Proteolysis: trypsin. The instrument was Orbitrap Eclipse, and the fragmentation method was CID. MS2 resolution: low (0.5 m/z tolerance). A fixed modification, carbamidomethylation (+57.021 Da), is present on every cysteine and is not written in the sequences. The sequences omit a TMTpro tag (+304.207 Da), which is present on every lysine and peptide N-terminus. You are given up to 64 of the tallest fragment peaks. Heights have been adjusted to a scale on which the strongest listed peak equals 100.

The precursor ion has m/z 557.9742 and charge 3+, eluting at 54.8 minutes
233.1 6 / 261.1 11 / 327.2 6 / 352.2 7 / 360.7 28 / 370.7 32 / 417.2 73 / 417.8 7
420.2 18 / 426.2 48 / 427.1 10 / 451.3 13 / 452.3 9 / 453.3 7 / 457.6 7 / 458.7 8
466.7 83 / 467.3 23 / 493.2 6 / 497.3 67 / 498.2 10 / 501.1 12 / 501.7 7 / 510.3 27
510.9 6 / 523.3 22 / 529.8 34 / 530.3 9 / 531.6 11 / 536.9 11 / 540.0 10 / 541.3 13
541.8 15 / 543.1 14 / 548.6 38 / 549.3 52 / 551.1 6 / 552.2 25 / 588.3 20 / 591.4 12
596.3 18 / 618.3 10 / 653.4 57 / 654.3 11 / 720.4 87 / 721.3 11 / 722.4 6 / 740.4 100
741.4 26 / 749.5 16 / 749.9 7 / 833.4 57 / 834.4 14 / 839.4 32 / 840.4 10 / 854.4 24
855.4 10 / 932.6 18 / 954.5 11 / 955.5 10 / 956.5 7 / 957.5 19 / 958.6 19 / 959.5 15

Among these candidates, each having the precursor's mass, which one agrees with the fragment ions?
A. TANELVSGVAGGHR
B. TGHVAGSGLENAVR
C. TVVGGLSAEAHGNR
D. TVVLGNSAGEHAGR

The answer is A.

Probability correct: 99%
Fragment assignments:
327.2 → y7++
352.2 → y3-NH3+
370.7 → y8++
420.2 → y9++
426.2 → y4+
427.1 → y4+ iso1
497.3 → y5+
498.2 → y5+ iso1
510.3 → b7++
529.8 → b8-H2O++
541.8 → y11++
552.2 → precursor-H2O+++
588.3 → b9++
591.4 → b3+
596.3 → y6+
653.4 → y7+
654.3 → y7+ iso1
720.4 → b4+
721.3 → b4+ iso1
740.4 → y8+
741.4 → y8+ iso1
749.5 → b13++
833.4 → b5+
834.4 → b5+ iso1
839.4 → y9+
840.4 → y9+ iso1
932.6 → b6+